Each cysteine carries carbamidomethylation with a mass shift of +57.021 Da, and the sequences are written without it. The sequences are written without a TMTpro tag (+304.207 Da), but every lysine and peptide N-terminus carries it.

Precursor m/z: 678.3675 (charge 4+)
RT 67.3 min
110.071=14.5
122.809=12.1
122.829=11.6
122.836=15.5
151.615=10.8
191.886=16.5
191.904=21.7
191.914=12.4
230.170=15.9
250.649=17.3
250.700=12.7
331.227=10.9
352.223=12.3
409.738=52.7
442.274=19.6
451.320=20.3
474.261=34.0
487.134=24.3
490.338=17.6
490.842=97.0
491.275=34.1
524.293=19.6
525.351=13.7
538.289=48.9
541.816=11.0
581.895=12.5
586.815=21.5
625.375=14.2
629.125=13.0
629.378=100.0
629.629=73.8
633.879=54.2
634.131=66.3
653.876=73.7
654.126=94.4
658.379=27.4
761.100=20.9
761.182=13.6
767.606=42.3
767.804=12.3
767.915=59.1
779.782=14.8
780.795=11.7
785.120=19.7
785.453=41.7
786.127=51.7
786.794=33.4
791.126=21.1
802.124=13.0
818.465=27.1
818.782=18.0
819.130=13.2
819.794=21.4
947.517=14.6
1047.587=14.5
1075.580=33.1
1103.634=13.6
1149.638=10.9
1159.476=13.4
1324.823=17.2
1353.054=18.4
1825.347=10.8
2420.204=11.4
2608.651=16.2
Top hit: RLEDEQPPT(ph)LS(ph)PKK [high]
Modifications: phosphorylation on T9 and phosphorylation on S11; Precursor mass error: +3.1 ppm; Bonds covered: 7 of 13; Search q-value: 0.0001; Protein match: Calcium-activated potassium channel subunit alpha-1 (Kcnma1, Q08460); Location: 701-714; Species: Mus musculus
Labelled peaks:
110.071=14.5 unassigned
122.809=12.1 unassigned
122.829=11.6 unassigned
122.836=15.5 unassigned
151.615=10.8 unassigned
191.886=16.5 unassigned
191.904=21.7 unassigned
191.914=12.4 unassigned
230.170=15.9 unassigned
250.649=17.3 unassigned
250.700=12.7 unassigned
331.227=10.9 unassigned
352.223=12.3 b3++
409.738=52.7 b4++
442.274=19.6 unassigned
451.320=20.3 y1+
474.261=34.0 b5++
487.134=24.3 unassigned
490.338=17.6 unassigned
490.842=97.0 y3++
491.275=34.1 unassigned
524.293=19.6 unassigned
525.351=13.7 y4-H3PO4++
538.289=48.9 b6++
541.816=11.0 unassigned
581.895=12.5 y5-H3PO4++
586.815=21.5 b7++
625.375=14.2 unassigned
629.125=13.0 unassigned
629.378=100.0 unassigned
629.629=73.8 unassigned
633.879=54.2 unassigned
634.131=66.3 unassigned
653.876=73.7 precursor-H3PO4++++
654.126=94.4 precursor-H3PO4++++ 13C
658.379=27.4 unassigned
761.100=20.9 unassigned
761.182=13.6 unassigned
767.606=42.3 unassigned
767.804=12.3 unassigned
767.915=59.1 unassigned
779.782=14.8 unassigned
780.795=11.7 unassigned
785.120=19.7 unassigned
785.453=41.7 unassigned
786.127=51.7 unassigned
786.794=33.4 unassigned
791.126=21.1 unassigned
802.124=13.0 unassigned
818.465=27.1 b4+
818.782=18.0 unassigned
819.130=13.2 unassigned
819.794=21.4 unassigned
947.517=14.6 b5+
1047.587=14.5 unassigned
1075.580=33.1 b6+
1103.634=13.6 unassigned
1149.638=10.9 unassigned
1159.476=13.4 unassigned
1324.823=17.2 unassigned
1353.054=18.4 unassigned
1825.347=10.8 unassigned
2420.204=11.4 unassigned
2608.651=16.2 unassigned

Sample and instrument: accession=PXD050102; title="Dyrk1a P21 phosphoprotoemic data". organism=Mus musculus. Digestion of the proteins employed trypsin. MS instrument: Orbitrap Fusion | fragmentation: HCD.